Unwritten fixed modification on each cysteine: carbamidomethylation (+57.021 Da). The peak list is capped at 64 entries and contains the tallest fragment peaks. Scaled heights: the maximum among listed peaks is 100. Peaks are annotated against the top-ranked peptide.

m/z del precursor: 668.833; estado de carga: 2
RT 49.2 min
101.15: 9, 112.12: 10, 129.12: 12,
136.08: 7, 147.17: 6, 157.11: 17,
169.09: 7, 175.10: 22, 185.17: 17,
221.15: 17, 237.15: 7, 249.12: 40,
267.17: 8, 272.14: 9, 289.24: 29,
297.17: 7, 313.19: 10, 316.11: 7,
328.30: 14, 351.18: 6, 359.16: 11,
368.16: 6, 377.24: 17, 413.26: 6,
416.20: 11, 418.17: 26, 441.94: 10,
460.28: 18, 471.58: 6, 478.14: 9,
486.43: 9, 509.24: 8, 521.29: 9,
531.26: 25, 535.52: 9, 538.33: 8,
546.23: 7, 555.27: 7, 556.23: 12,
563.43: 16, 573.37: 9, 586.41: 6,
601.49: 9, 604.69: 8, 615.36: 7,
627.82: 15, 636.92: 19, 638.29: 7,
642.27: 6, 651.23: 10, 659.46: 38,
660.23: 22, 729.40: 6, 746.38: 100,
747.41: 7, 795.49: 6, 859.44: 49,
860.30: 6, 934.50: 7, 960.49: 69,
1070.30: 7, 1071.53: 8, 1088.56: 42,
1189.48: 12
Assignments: 175.10: y(1), 289.24: y(2), 418.17: y(3), 531.26: y(4), 659.46: y(5), 746.38: y(6), 859.44: y(7), 960.49: y(8), 1088.56: y(9), 1189.48: y(10), 249.12: b(2), 377.24: b(3), 478.14: b(4), 157.11: y(1)-18, 272.14: y(2)-17, 642.27: y(5)-17, 729.40: y(6)-17, 1071.53: y(9)-17, 586.41: y(10)-18^2+, 359.16: b(3)-18, 221.15: a(2), 747.41: y(6) 13C, 860.30: y(7) 13C
Putative peptide: M(ox)TQTLSQLENR
Chance of being right: 99%
Mods: oxidation on M1
Molecular formula: C53H93N17O21S
Theoretical neutral mass: 1335.6453 Da
Intensity explained: 59%
Bonds covered: 10 of 10
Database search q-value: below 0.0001

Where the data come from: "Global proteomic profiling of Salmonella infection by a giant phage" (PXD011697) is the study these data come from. Sample species: Salmonella phage SPN3US. Peptides were generated by digestion with trypsin. Spectra were acquired on Orbitrap Fusion Lumos. Fragment tolerance: 0.5 m/z.